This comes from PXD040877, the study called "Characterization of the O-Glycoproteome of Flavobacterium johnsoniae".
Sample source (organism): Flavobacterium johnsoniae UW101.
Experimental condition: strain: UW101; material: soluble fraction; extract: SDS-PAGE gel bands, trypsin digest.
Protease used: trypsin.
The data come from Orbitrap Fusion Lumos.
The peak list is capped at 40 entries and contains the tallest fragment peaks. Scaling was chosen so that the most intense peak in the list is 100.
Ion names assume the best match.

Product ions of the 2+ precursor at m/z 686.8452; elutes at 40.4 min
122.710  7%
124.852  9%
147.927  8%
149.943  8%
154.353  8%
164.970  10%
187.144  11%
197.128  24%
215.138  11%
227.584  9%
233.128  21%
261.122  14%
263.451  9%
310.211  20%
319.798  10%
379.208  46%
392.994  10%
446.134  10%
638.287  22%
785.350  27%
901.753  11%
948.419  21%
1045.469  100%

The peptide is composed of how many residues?
The peptide has 12 residues.

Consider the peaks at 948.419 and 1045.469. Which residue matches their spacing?
A difference of 97.050 is observed; it matches proline (P), residue mass 97.053.

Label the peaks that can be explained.
y3 at 379.208, y6 at 638.287, y7 at 785.350, y8 at 948.419, y9 at 1045.469, b2 at 215.138, b2-18 at 197.128, b3-18 at 310.211, a2 at 187.144, internal-PY-28 at 233.128, internal-PY at 261.122

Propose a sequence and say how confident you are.
ITIPYFSGDGFR - 99%

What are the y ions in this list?
y3, y6, y7, y8 and y9.

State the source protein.
Gingipain domain-containing protein (Fjoh_1556, A5FJM8), residues 41 to 52.

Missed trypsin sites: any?
No missed sites.